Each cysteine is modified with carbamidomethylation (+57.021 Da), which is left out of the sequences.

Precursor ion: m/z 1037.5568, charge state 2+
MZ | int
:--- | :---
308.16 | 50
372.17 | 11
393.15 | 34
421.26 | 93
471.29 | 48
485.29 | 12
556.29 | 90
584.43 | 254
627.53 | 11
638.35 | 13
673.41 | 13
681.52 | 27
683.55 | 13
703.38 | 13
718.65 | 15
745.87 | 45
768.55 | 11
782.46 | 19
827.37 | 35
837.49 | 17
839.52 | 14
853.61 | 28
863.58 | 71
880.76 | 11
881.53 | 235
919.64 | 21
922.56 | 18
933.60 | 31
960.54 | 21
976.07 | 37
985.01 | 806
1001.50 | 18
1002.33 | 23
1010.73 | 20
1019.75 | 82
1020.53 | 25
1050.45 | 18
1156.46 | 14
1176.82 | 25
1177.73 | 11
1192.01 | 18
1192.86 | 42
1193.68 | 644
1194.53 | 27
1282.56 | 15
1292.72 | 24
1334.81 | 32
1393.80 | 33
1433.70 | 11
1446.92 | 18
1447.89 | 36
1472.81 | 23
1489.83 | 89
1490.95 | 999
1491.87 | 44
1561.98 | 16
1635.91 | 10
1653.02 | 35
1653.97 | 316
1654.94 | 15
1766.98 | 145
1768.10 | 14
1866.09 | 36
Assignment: AHVIYPTVPENLINEQTK[+8.0142] (secure, 99%)
Molecular formula: C87[13C]6H148N22[15N]2O29; Calculated mass: 2073.0986 Da; Precursor error: +0.2 ppm; Share of listed intensity explained: 67%; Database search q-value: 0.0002; Species: Staphylococcus aureus; Measured neutral mass: 2073.099 Da; Stretches of unproven order: P9-L12, N14-K18
Marked peaks:
y10 1193.68
y11 1292.72
y12 1393.80
y13 1490.95
y13 2+ 745.87
y14 1653.97
y14 2+ 827.37
y15 1766.98
y16 1866.09
y16 2+ 933.60
y17 2+ 1002.33
b3 308.16
b4 421.26
b5 584.43
b6 681.52
b7 782.46
b8 881.53
b12 1334.81
b13 1447.89
y13-H2O 1472.81
y14-H2O 1635.91
b8-H2O 863.58
a5 556.29
y10 iso1 1194.53
y13 iso1 1491.87
y14 iso1 1654.94
y15 iso1 1768.10

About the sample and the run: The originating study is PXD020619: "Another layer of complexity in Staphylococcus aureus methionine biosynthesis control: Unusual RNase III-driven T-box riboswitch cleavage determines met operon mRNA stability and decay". Biological source: Staphylococcus aureus subsp. aureus str. Newman. Conditions of this sample: strain: Newman; material: cells; medium: chemically defined medium without methionine; treatment: methionine addition after methionine deprivation; dose: 10 mM methionine. The protease here was trypsin. Fragment tolerance: 0.5 m/z.